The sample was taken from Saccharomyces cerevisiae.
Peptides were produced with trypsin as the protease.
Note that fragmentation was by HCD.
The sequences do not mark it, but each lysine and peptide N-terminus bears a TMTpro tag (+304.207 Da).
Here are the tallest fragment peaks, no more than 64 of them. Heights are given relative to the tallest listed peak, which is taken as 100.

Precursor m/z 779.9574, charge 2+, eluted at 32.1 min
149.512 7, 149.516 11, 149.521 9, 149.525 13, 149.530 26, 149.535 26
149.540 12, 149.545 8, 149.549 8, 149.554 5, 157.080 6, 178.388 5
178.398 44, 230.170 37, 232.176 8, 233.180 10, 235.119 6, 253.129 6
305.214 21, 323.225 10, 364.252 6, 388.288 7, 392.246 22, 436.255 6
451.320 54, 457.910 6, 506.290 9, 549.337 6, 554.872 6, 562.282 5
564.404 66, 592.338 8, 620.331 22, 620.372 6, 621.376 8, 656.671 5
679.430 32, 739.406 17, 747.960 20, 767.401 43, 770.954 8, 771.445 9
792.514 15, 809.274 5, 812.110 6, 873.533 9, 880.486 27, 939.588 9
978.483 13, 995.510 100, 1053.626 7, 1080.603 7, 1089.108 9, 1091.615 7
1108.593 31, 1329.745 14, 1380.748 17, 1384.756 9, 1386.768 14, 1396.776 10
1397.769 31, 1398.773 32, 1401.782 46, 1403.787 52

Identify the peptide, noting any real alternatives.
1. SNNFIDIK (confidence 99%)

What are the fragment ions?
305.214 -> whole tag | 364.252 -> a1 | 392.246 -> b1 | 451.320 -> y1 | 506.290 -> b2 | 564.404 -> y2 | 592.338 -> a3 | 620.331 -> b3 | 679.430 -> y3 | 739.406 -> a4 | 767.401 -> b4 | 770.954 -> precursor-H2O(2+) | 771.445 -> precursor-NH3(2+) | 792.514 -> y4 | 880.486 -> b5 | 939.588 -> y5 | 978.483 -> b6-NH3 | 995.510 -> b6 | 1053.626 -> y6 | 1080.603 -> a7 | 1108.593 -> b7

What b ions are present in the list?
b1, b2, b3, b4, b5, b6 and b7.